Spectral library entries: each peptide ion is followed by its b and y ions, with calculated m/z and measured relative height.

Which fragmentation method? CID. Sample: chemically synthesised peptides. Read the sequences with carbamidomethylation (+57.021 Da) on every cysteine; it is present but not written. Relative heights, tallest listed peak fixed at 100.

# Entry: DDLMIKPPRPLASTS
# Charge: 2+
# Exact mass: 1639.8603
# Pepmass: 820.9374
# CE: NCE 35
344.145 <15> b3
463.259 <2> y9 2+
475.186 <14> b4
527.306 <3> y10 2+
575.304 <1> y6
588.270 <8> b5
649.368 <2> y12 2+
705.911 <19> y13 2+
716.365 <2> b6
717.892 <1> b13 2+
731.405 <1> y7
763.424 <7> y14 2+
768.416 <5> b14 2+
828.457 <3> y8
925.510 <100> y9
1053.605 <22> y10
1066.571 <2> b9
1166.689 <6> y11

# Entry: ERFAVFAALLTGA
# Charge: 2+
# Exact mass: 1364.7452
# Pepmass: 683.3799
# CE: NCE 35
248.124 <13> y3
361.208 <19> y4
411.219 <2> b7 2+
433.219 <1> b3
446.737 <4> b8 2+
474.292 <24> y5
503.279 <36> b9 2+
504.257 <4> b4
545.329 <15> y6
559.821 <72> b10 2+
603.325 <48> b5
610.345 <100> b11 2+
616.366 <18> y7
618.859 <4> y12 2+
638.856 <97> b12 2+
750.393 <12> b6
763.435 <14> y8
821.430 <22> b7
862.503 <3> y9
892.468 <41> b8
1005.552 <59> b9
1118.636 <57> b10
1219.683 <2> b11

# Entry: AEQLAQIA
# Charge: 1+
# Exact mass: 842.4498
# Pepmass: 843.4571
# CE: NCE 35
329.146 <1> b3
442.230 <2> b4
513.267 <9> b5
515.319 <1> y5
641.325 <23> b6
643.377 <4> y6
754.409 <100> b7